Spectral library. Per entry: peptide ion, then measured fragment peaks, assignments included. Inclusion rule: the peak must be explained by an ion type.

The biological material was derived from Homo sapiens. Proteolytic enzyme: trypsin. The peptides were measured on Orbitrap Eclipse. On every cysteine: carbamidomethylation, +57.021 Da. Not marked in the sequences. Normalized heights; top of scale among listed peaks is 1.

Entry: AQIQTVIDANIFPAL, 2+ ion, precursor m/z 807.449
[120.080, 0.59] [Imm-F];[200.103, 0.23] [b2];[203.138, 0.07] [y2];[300.192, 1.00] [y3];[313.187, 0.07] [b3];[414.199, 0.09] [int. IDAN];[441.247, 0.08] [b4];[447.260, 0.25] [y4]
[542.289, 0.08] [b5];[641.366, 0.11] [b6];[1037.525, 0.07] [b10-NH3];[1054.552, 0.10] [b10];[1167.646, 0.11] [b11]
P(correct): 99%